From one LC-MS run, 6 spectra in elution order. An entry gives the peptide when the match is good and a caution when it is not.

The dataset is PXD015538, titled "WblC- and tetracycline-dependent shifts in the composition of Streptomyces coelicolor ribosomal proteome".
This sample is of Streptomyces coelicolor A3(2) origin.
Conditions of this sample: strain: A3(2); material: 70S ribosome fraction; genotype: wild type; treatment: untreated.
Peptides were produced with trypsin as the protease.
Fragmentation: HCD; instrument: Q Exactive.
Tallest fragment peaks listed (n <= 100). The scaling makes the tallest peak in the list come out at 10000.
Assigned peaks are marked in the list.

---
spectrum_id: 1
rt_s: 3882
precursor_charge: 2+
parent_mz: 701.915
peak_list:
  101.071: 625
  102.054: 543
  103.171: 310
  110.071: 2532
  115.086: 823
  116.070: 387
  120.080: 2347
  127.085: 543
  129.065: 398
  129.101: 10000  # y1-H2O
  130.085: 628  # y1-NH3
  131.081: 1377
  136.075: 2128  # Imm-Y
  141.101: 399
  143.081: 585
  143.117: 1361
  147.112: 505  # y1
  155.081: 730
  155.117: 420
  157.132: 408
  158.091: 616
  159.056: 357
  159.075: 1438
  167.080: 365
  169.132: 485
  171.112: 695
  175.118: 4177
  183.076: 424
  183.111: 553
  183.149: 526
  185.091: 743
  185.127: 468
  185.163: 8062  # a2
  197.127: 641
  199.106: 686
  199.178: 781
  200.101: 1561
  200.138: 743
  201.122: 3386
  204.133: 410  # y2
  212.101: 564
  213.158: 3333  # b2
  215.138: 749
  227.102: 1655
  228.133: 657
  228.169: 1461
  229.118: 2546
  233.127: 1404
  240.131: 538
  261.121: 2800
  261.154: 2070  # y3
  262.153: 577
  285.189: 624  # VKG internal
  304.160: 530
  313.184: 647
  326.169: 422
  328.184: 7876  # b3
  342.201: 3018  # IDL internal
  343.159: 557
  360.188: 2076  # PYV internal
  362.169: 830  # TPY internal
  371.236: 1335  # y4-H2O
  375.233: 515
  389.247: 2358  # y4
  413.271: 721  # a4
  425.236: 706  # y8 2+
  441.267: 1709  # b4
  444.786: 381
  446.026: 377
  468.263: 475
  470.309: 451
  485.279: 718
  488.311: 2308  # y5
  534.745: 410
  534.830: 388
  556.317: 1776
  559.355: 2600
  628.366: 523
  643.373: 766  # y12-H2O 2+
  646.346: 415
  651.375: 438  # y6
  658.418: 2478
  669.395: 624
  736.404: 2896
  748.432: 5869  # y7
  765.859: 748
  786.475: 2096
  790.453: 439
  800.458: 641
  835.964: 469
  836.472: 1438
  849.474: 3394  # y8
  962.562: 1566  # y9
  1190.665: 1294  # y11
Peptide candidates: {"VIDLLTPYVKGGK": "99%"}
Explained intensity: 48% | Precursor neutral mass: 1401.815 Da | Residues the ladder does not order: V1-I2

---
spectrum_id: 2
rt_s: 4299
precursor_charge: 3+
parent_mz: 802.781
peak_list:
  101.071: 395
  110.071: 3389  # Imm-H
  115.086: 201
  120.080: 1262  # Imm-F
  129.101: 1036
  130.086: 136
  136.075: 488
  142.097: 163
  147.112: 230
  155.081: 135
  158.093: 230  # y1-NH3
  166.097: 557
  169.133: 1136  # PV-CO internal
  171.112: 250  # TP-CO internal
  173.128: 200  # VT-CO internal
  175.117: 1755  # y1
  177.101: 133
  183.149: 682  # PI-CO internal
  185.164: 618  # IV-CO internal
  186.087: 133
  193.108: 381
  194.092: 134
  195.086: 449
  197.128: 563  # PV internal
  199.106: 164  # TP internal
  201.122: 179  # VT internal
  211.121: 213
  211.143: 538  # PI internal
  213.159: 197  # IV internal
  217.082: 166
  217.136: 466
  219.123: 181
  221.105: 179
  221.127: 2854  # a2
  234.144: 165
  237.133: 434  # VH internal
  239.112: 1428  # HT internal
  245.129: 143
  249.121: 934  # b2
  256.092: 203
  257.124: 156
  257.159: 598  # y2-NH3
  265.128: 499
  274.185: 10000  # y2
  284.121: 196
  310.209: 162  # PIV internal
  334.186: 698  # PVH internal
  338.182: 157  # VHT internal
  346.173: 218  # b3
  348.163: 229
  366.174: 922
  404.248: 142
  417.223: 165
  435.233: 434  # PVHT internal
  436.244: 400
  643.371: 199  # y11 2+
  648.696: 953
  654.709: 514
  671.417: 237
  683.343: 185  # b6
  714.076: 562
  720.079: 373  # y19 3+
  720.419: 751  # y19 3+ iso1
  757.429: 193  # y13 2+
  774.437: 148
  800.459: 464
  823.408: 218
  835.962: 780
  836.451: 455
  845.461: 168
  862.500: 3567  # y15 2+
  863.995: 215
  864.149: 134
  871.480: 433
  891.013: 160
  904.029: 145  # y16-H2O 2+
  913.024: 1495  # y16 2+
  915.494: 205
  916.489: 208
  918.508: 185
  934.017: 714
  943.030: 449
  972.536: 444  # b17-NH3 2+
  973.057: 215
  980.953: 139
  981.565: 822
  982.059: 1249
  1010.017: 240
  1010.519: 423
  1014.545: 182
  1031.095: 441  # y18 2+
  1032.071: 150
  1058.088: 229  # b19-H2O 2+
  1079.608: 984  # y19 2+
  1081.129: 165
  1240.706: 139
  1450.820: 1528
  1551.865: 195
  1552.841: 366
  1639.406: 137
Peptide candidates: {"TFPVHTPIVEKIELVTRGDVR": "90%"}
Explained intensity: 63% | Precursor neutral mass: 2405.321 Da | Residues the ladder does not order: T1-F2, V4-H5, P7-I8, V9-E10, K11-D19

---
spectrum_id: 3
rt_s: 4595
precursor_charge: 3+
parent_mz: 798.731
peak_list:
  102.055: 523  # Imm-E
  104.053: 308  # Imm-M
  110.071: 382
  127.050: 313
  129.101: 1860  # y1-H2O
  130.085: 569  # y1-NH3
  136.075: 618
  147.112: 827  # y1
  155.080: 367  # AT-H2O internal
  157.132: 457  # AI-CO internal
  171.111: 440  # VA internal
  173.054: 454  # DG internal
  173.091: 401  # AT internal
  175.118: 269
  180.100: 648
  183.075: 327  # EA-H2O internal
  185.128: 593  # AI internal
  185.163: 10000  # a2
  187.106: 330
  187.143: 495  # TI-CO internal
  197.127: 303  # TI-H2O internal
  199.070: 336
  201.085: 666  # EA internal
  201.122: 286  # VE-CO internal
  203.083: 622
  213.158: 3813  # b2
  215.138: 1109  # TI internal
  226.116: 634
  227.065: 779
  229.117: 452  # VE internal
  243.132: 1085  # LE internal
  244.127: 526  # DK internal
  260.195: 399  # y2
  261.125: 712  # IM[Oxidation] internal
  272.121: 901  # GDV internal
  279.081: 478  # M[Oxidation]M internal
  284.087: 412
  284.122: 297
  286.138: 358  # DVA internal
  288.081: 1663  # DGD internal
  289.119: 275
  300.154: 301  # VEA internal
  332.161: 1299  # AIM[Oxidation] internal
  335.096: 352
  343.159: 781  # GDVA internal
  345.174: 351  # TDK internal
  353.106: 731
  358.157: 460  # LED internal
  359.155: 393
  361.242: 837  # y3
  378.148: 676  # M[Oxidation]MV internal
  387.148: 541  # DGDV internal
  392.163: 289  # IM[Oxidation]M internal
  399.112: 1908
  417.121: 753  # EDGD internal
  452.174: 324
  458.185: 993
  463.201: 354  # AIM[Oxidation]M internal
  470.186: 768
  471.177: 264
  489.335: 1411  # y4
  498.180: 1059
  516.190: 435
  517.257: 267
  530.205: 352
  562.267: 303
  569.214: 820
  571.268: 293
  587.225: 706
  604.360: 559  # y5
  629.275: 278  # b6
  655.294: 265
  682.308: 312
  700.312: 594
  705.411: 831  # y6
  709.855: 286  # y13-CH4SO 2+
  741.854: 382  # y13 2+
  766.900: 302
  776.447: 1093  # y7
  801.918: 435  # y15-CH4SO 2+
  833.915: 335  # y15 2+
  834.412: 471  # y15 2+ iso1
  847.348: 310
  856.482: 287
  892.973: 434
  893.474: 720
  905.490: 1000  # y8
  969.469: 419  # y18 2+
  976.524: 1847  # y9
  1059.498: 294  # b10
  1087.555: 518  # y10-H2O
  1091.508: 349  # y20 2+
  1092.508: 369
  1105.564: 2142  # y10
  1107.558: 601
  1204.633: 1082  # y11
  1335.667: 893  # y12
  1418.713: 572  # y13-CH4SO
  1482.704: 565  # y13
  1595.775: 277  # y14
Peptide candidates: {"VLEDGDVAIM[Oxidation]MVEAEATDKTIK": "90%"}
Explained intensity: 73% | Precursor neutral mass: 2393.171 Da | Residues the ladder does not order: V1-L2, E3-D4, G5-D6

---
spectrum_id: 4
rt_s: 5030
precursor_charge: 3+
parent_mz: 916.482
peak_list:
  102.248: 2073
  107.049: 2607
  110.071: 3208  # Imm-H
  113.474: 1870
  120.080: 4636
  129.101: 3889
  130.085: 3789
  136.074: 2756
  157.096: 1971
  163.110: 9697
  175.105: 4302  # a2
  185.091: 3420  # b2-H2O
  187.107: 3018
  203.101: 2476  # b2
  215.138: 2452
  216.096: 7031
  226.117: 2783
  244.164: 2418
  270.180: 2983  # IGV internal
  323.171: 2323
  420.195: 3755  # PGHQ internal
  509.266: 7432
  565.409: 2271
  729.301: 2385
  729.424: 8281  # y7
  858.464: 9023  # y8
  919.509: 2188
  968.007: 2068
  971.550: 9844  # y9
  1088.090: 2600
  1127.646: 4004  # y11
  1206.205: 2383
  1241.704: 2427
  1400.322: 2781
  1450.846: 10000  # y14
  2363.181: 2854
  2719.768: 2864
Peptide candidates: {"TTSGDIGVM[Oxidation]PGHQPLLGVLESGPVTIR": "60%"}
Precursor neutral mass: 2746.424 Da

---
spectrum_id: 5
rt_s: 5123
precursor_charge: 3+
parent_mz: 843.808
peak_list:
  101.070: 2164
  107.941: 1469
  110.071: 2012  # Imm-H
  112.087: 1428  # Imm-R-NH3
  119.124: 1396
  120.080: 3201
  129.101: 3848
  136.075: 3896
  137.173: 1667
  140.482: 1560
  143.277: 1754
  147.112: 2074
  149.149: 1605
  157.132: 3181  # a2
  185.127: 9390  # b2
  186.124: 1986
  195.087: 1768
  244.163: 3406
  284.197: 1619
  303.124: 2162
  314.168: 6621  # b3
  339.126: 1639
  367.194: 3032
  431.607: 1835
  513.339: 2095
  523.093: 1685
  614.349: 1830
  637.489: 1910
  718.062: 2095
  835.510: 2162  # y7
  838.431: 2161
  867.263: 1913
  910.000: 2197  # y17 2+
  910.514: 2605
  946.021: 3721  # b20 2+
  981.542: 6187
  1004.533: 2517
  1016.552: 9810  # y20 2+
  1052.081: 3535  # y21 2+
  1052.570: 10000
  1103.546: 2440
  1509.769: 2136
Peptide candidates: {"LAELAAAAGEDRLLATAGPVLTHLR": "90%"}
Explained intensity: 35% | Precursor neutral mass: 2528.402 Da | Residues the ladder does not order: L1-A2, G9-G18, P19-V20, L21-R25

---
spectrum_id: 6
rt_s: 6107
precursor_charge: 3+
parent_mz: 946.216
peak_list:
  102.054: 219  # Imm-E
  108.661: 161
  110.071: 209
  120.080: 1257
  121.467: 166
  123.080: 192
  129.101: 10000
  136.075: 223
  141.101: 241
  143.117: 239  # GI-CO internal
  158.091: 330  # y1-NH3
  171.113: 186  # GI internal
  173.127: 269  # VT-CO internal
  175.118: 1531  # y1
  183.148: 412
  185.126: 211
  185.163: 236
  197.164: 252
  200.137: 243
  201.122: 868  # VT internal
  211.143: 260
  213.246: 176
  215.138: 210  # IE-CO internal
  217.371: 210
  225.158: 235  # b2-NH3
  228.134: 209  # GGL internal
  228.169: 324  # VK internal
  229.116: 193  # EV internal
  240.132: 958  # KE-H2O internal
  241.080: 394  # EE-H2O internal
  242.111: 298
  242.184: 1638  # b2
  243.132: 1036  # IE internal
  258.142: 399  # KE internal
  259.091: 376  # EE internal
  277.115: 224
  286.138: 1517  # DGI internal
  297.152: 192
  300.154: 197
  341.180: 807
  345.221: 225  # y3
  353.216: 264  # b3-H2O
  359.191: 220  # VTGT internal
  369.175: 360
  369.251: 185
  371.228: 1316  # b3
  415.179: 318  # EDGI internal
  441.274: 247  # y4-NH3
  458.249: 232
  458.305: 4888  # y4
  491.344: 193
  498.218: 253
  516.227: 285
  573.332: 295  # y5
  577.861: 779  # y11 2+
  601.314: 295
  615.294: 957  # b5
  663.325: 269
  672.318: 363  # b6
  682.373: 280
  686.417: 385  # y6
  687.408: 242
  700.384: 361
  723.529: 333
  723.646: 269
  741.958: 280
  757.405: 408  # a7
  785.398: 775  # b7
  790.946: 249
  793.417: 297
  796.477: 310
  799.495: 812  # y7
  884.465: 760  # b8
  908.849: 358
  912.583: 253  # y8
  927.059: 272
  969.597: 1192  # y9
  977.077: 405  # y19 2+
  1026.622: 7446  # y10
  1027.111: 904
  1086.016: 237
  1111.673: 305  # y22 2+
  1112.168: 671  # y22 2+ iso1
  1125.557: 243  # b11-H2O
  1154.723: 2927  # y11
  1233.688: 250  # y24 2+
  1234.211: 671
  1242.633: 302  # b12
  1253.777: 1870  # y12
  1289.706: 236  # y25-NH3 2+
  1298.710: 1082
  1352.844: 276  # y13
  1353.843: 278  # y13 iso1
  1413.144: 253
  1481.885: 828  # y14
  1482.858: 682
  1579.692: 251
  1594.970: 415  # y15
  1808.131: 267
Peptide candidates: {"IKEEDGIVTGTVIEVVKGGLILDIGLR": "99%"}
Explained intensity: 62% | Precursor neutral mass: 2835.626 Da | Residues the ladder does not order: I1-K2, E4-D5, T9-V12, G25-L26